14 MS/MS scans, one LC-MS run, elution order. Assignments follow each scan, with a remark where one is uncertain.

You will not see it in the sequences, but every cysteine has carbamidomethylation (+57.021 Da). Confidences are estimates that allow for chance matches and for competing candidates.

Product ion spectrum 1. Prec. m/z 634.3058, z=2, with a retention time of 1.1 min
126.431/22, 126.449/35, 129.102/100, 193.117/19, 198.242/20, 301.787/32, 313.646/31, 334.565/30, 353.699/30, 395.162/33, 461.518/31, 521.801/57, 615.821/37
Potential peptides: no confident match

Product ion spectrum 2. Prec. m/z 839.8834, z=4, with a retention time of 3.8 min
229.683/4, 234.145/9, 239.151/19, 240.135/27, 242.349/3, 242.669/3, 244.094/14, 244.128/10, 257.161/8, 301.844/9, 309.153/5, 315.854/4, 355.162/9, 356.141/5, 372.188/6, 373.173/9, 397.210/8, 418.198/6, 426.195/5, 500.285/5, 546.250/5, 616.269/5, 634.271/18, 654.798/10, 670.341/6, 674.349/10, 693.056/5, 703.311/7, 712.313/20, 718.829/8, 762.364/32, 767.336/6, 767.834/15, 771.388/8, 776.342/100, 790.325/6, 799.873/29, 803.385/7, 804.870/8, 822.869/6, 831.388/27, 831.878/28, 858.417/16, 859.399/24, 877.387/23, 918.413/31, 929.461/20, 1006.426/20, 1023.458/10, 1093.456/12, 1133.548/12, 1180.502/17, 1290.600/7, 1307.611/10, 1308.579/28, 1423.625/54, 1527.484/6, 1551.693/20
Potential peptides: no confident match

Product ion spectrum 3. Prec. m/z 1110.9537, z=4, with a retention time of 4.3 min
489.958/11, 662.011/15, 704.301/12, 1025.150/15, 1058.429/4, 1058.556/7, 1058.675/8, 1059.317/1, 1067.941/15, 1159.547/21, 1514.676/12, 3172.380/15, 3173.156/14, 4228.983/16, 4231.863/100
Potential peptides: not identified

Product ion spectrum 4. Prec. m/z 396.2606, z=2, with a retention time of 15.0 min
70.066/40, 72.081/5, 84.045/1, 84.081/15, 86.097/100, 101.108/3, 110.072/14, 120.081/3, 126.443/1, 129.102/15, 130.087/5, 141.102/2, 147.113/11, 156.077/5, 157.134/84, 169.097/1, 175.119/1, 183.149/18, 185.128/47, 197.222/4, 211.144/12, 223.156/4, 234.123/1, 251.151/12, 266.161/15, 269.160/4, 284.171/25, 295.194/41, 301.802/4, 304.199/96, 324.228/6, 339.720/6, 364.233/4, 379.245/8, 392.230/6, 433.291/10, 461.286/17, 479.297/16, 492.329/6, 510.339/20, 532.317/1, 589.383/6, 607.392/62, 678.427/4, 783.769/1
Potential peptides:
- LAPLLHK, fair
Labelled peaks: 70.07: Imm-P, 84.08: Imm-K-NH3, 86.10: Imm-L/I, 101.11: Imm-K, 110.07: Imm-H, 129.10: y1-H2O, 130.09: y1-NH3, 141.10: internal AP-CO, 147.11: y1, 157.13: a2, 169.10: internal AP, 183.15: internal PL-CO, 185.13: b2, 211.14: internal PL, 223.16: internal LH-CO, 251.15: internal LH, 266.16: y2-H2O, 284.17: y2, 304.20: y5++, 324.23: internal PLL, 339.72: y6++, 364.23: internal LLH, 379.25: y3-H2O, 461.29: internal PLLH, 492.33: y4-H2O, 510.34: y4, 607.39: y5, 678.43: y6

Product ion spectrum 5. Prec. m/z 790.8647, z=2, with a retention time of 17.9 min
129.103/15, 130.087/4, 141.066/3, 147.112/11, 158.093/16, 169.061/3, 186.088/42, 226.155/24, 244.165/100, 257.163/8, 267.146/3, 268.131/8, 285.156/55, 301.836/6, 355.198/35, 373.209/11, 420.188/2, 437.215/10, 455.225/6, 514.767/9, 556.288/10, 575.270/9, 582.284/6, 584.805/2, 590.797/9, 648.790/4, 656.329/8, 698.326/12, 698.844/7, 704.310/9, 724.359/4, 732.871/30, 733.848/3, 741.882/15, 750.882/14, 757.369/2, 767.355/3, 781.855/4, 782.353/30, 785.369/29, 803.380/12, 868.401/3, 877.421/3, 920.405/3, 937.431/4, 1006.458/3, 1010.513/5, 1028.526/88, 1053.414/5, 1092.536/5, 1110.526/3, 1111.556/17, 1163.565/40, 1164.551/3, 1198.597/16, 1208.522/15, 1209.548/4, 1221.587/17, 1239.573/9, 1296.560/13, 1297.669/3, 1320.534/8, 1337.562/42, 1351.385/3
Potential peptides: no reliable match

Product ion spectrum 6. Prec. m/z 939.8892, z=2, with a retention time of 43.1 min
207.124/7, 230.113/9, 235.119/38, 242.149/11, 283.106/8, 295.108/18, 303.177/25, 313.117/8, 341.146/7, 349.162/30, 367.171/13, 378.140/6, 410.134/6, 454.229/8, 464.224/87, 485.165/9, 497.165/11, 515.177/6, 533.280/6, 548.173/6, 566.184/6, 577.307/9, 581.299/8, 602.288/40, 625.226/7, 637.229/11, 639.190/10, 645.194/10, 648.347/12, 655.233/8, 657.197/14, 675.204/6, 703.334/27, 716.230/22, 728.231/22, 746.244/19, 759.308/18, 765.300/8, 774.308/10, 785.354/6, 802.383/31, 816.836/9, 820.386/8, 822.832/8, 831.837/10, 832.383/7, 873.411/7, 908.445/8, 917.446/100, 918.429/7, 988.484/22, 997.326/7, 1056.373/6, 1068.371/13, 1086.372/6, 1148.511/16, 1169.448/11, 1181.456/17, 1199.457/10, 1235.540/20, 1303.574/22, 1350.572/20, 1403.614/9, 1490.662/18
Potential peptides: unassigned

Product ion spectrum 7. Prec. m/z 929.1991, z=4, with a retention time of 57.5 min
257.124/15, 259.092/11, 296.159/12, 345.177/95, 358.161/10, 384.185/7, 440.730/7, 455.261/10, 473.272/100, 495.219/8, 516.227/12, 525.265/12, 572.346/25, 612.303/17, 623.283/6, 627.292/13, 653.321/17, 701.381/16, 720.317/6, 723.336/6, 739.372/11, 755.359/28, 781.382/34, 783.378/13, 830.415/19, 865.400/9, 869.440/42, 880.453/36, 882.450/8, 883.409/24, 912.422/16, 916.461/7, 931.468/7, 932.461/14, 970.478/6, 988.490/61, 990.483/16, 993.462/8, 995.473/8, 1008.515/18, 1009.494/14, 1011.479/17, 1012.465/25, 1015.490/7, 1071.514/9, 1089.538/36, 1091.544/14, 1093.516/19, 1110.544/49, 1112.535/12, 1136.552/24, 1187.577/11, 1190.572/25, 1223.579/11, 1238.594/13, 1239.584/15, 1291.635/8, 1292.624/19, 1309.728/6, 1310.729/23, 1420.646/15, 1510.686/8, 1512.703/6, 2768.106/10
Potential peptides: no confident match
Part of the spectrum fits: ETPPTTQQQVQQSGPAAVEESVETTTGTEEVKPTGA, charge 4, m/z 928.95; its peaks: 345.18: y4, 473.27: y5, 701.38: y7, 755.36: b7, 883.41: b8, 931.47: y9, 988.49: y10, 1011.48: b9, 1089.54: y11, 1110.54: b10, 1238.59: b11, 1291.64: y13

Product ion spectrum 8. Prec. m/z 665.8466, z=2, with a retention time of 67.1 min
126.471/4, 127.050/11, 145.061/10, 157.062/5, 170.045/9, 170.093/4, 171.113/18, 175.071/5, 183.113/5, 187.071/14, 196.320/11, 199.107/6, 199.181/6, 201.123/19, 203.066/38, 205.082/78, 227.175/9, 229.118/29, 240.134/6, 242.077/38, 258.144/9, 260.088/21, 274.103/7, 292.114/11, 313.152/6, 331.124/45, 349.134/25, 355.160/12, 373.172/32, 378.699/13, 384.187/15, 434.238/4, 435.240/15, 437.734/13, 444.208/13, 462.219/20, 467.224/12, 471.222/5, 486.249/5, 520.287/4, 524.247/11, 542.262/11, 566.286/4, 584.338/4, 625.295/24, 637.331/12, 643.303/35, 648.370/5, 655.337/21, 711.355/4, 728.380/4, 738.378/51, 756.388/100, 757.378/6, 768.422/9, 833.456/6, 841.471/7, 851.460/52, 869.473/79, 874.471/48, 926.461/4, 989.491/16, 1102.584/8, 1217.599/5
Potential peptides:
- TPSAGASALLLGSDA, firm
Precursor error: +0.8 ppm; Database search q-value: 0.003
Labelled peaks: 127.05: internal GS-H2O, 145.06: internal GS, 171.11: a2, 175.07: internal SD-CO, 187.07: y2-H2O, 199.11: b2, 199.18: internal LL-CO, 203.07: internal SD, 205.08: y2, 227.18: internal LL, 242.08: internal GSD-H2O, 258.14: a3, 260.09: internal GSD, 274.10: y3-H2O, 292.11: y3, 313.15: internal PSAG, 331.12: y4-H2O, 349.13: y4, 373.17: internal LGSD, 384.19: internal PSAGA, 444.21: y5-H2O, 462.22: y5, 467.22: b6-H2O, 471.22: internal PSAGAS, 625.30: b8-H2O, 643.30: b8, 738.38: b9-H2O, 756.39: b9, 841.47: a10, 851.46: b10-H2O, 869.47: b10
Further peaks fit a co-eluting peptide: LDIDPETITWK, charge 2, m/z 665.85; its peaks: 229.12: b2, 434.24: y3, 648.37: y5, 874.47: y7, 989.49: y8, 1102.58: y9, 1217.60: y10

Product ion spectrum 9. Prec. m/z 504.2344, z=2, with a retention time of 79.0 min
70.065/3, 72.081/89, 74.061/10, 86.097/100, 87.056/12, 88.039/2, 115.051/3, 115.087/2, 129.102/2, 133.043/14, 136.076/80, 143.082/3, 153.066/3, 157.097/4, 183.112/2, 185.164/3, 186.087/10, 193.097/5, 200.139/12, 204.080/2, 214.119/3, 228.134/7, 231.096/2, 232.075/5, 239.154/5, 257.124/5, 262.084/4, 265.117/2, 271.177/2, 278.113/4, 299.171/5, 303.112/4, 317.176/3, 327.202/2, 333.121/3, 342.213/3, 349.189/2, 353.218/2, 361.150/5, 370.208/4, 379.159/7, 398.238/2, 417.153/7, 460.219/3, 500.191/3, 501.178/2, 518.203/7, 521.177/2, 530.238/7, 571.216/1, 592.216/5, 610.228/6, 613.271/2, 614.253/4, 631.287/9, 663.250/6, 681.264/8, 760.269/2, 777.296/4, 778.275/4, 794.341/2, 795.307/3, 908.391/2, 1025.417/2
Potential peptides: no peptide assigned

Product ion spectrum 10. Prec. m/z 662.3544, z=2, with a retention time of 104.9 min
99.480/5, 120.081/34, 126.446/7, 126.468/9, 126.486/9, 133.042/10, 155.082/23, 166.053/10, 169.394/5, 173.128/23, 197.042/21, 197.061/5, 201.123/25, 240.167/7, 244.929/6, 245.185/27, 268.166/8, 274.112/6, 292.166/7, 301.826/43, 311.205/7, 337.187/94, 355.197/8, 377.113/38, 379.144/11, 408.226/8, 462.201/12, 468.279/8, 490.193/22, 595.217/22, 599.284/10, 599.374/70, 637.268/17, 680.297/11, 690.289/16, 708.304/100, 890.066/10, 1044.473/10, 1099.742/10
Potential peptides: unassigned

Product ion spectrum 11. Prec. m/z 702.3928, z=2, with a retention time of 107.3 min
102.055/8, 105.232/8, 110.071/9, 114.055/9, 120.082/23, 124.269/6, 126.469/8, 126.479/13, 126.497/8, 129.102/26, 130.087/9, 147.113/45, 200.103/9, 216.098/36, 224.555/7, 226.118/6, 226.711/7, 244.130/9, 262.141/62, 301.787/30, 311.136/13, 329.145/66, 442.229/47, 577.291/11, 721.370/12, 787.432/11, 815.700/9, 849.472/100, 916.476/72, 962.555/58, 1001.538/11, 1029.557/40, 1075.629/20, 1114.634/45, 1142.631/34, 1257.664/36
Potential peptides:
- EVNVLKALSTSDK, fair
Labelled peaks: 102.06: a1, 129.10: y1-H2O, 130.09: y1-NH3, 147.11: y1, 244.13: y2-H2O, 262.14: y2, 442.23: b4, 721.37: y7, 849.47: y8, 962.56: y9, 1142.63: b11, 1257.66: b12

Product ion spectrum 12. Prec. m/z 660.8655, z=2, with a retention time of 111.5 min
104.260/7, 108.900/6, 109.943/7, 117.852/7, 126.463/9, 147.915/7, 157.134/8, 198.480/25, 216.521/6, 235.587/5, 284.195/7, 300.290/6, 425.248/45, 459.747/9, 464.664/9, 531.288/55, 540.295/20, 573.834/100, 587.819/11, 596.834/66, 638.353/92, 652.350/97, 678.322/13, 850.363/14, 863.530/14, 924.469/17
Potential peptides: none found

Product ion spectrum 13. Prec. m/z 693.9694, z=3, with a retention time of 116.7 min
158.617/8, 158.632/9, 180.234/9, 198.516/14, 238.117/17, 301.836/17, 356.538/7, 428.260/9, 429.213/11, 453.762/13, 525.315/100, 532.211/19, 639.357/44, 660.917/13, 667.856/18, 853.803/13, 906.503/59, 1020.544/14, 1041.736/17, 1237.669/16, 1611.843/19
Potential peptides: not identified

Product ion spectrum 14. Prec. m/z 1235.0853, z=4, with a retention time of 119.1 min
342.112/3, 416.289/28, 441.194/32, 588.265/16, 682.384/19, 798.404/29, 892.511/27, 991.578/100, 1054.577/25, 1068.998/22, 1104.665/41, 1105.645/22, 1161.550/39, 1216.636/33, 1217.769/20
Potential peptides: no peptide assigned

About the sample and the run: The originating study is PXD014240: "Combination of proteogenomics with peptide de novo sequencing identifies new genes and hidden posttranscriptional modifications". Source organism: Sordaria macrospora. Conditions of this sample: strain: R19027 (wild type); genotype: wild type; genome: PRJNA391581; material: mycelium; time: 7 days; medium: BMM liquid medium; method: trypsin digestion, pH 8. The peptides result from digestion with trypsin.